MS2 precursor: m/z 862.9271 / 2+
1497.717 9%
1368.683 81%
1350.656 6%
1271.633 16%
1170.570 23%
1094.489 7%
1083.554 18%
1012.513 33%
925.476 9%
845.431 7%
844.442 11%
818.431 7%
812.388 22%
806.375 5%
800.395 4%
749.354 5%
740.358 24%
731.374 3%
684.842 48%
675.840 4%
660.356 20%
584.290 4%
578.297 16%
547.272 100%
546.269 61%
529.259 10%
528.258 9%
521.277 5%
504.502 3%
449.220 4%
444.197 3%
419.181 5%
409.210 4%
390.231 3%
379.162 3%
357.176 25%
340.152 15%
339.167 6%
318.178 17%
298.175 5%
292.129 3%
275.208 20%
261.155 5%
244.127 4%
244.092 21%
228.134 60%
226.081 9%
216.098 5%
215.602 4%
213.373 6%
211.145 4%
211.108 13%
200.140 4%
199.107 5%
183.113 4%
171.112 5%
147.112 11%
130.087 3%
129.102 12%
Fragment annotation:
147.11,y1
275.21,y2
390.23,y3
521.28,y4
578.30,y5
812.39,y7
925.48,y8
1012.51,y9
1083.55,y10
1170.57,y11
1271.63,y12
1368.68,y13
684.84,y13^2+
1497.72,y14
749.35,y14^2+
806.38,y15^2+
228.13,b2
357.18,b3
129.10,y1-18
130.09,y1-17
1350.66,y13-18
675.84,y13-18^2+
740.36,y14-18^2+
211.11,b2-17
339.17,b3-18
340.15,b3-17
200.14,a2
171.11,internal-PT-28
199.11,internal-PT
216.10,internal-NE-28
226.08,internal-NE-18
244.09,internal-NE
244.13,internal-DK
292.13,internal-AYG
Plausible peptides:
1. INEPTSASLAYGMDKK (99%)
Modified residues: none; Theoretical neutral mass: 1723.8451 Da; Explained intensity: 64%; Bond coverage: 14 of 15; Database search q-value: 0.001; Precursor neutral mass: 1723.840 Da; Peptide ends: one end was not made by the enzyme; Residues the ladder does not order: A10-Y11

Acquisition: Species sampled: Maribacter sp. MAR_2009_72. Cells pelleted, bead-beating lysis, short SDS-PAGE run, in-gel trypsin digestion, C18 desalting; EASY-nLC 1200 with self-packed C18 column, 85 min gradient, Q Exactive HF data-dependent top 15 acquisition, label-free quantification. Recorded for this sample: strain: MAR_2009_72 (DSM 29384); material: cells; medium: HaHa_100V with 0.3 g/L casamino acids; treatment: galactose; dose: 2 g/L; time: harvest at OD600 0.25. The peptides come from proteins digested with trypsin. Fragmentation: HCD; instrument: Q Exactive HF.